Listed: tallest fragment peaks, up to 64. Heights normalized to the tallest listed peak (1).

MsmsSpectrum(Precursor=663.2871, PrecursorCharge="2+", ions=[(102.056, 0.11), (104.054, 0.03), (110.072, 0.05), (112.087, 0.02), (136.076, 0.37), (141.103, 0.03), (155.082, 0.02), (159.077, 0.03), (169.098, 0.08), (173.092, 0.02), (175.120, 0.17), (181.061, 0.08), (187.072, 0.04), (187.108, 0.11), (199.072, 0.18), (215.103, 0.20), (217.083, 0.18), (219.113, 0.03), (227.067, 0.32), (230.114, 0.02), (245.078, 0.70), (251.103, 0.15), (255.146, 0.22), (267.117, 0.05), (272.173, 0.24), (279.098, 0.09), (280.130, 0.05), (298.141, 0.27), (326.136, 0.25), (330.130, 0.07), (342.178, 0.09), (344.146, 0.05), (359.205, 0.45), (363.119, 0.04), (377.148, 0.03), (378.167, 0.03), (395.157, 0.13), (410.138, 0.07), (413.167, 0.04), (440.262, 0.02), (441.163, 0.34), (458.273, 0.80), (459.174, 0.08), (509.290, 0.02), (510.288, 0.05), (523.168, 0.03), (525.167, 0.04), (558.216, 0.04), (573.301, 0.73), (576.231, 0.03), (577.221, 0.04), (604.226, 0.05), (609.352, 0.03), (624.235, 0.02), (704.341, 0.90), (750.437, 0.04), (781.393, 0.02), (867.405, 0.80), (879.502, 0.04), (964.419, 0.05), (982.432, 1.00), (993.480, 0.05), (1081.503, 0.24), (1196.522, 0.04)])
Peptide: EDVDYMDVSPR
Conf.: 0.99
Modified residues: none
Calculated monoisotopic mass: 1324.5605 Da
Precursor error: -0.7 ppm
Matched intensity: 86%
Bonds covered: 10 of 10
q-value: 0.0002
Assignments: 175.120 is y1 | 272.173 is y2 | 359.205 is y3 | 458.273 is y4 | 573.301 is y5 | 704.341 is y6 | 867.405 is y7 | 982.432 is y8 | 1081.503 is y9 | 1196.522 is y10 | 245.078 is b2 | 344.146 is b3 | 459.174 is b4 | 255.146 is y2-NH3 | 342.178 is y3-NH3 | 440.262 is y4-H2O | 964.419 is y8-H2O | 227.067 is b2-H2O | 326.136 is b3-H2O | 441.163 is b4-H2O | 604.226 is b5-H2O | 102.056 is a1 | 217.083 is a2 | 169.098 is VS-H2O internal | 187.108 is VS internal | 215.103 is DV internal | 251.103 is DY-CO internal | 279.098 is DY internal | 330.130 is DVD internal | 378.167 is VDY internal | 410.138 is DYM internal | 525.167 is DYMD internal | 104.054 is immonium M | 112.087 is immonium R-NH3 | 136.076 is immonium Y

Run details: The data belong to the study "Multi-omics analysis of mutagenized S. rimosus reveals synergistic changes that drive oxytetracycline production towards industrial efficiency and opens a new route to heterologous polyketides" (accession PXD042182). Sample organism: Streptomyces rimosus subsp. rimosus. Sample details: material: cells. Cleaved with trypsin. Acquisition instrument: Q Exactive HF. Multiply charged fragments may be listed at their singly charged m/z, since the data were charge-deconvoluted.